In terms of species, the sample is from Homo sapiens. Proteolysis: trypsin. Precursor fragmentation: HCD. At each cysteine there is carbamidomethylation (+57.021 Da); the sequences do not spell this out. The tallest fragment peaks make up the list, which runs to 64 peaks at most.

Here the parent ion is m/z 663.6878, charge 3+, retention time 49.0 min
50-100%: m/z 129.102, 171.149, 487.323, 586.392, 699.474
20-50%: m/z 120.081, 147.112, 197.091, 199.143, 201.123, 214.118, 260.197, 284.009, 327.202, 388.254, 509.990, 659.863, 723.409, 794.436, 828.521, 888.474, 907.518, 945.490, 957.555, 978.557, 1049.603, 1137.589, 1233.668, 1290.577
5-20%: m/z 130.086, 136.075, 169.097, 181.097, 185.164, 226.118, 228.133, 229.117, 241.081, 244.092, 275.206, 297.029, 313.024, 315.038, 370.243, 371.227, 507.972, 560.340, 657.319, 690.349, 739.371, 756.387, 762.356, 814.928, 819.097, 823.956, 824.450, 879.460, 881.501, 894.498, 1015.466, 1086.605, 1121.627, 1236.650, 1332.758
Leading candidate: VNEGEKVFEEEIVVQIK, 0.99
Calculated monoisotopic mass: 1988.0466 Da
Intensity explained: 63%
Cleavages seen: 14 of 16
Source protein: Radial spoke head protein 9 homolog (RSPH9, Q9H1X1)
Position in protein: 119-135
Organism: Homo sapiens
Order taken from the database: G4-K6
Interpreted peaks:
| m/z | ion |
|---|---|
| 120.081 | F immonium |
| 129.102 | y(1)-H2O |
| 130.086 | y(1)-NH3 |
| 147.112 | y(1) |
| 171.149 | int VV-CO |
| 197.091 | b(2)-NH3 |
| 199.143 | int VV |
| 214.118 | b(2) |
| 228.133 | int VQ |
| 244.092 | int NE |
| 260.197 | y(2) |
| 327.202 | int VVQ |
| 370.243 | y(3)-H2O |
| 371.227 | y(3)-NH3 |
| 388.254 | y(3) |
| 487.323 | y(4) |
| 586.392 | y(5) |
| 657.319 | b(6) |
| 699.474 | y(6) |
| 739.371 | b(7)-NH3 |
| 756.387 | b(7) |
| 823.956 | y(14)++ |
| 828.521 | y(7) |
| 879.460 | y(15)-H2O++ |
| 888.474 | y(15)++ |
| 945.490 | y(16)++ |
| 957.555 | y(8) |
| 1015.466 | b(9)-NH3 |
| 1086.605 | y(9) |
| 1233.668 | y(10) |
| 1290.577 | b(11) |